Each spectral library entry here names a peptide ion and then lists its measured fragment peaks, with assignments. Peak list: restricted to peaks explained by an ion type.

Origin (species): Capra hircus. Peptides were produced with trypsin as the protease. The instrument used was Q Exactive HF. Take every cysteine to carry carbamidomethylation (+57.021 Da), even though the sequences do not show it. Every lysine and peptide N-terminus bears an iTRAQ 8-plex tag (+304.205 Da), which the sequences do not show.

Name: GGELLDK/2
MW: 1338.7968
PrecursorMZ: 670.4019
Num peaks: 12
305.2089 29 tag ion
362.2296 34 b1
419.2513 25 b2
451.3151 87 y1
520.2971 28 a3
548.2943 100 b3
566.3419 20 y2
633.3881 25 a4
661.3788 67 b4
679.4272 18 y3
774.4624 22 b5
889.4896 65 b6
Reliability: 99%

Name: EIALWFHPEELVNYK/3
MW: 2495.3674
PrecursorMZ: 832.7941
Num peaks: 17
110.0713 100 H immonium
136.0759 5 Y immonium
159.0916 22 W immonium
227.1028 18 internal-PE
235.1181 5 internal-HP
434.2536 38 b1
451.3187 13 y1
547.3350 18 b2
614.3767 10 y2
618.3685 42 b3
714.3780 6 b9²⁺
728.4221 9 y3
731.4529 58 b4
827.4885 6 y4
917.5312 19 b5
1064.5917 12 b6
1295.6969 10 y8
Reliability: 99%